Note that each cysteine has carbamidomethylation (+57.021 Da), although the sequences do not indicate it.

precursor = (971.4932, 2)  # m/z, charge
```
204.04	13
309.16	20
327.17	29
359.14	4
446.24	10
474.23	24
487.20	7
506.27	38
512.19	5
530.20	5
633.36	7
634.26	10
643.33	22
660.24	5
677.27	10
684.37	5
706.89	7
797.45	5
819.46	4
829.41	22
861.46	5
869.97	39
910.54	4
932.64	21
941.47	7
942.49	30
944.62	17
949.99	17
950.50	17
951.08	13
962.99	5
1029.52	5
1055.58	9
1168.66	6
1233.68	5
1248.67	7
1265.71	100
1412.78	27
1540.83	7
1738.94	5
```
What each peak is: 506.27: y4+, 643.33: y5+, 829.41: y6+, 942.49: y7+, 1055.58: y8+, 1168.66: y9+, 1265.71: y10+, 633.36: y10++, 1412.78: y11+, 706.89: y11++, 1540.83: y12+, 1738.94: y14+, 869.97: y14++, 204.04: b1+, 530.20: b4+, 677.27: b5+, 861.46: y14-NH3++, 512.19: b4-H2O+, 660.24: b5-NH3+, 962.99: p-NH3++, 309.16: PTQ-H2O internal, 327.17: PTQ internal, 474.23: PTQF internal, 684.37: PTQFPL internal
Rank 1: [Carbamyl]-CPTQFPLILWHPYAR, 99%
Mods: carbamylation on the N-terminus
Elemental formula: C92H132N24O21S
Calculated monoisotopic mass: 1940.9720 Da
Error: -0.1 ppm
Intensity explained: 74%
Bonds covered: 10 of 14
Source protein: Protein Niban 2 (NIBAN2, Q96TA1)
Protein's organism: Homo sapiens
Precursor neutral mass: 1940.972 Da

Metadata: Organism: Homo sapiens. Conditions of this sample: strain: BT-474; material: cultured breast cancer cells; extract: full proteome, hydrophilic strong anion exchange fractionation; fraction: 6. The digesting enzyme was trypsin. Fragmented by HCD.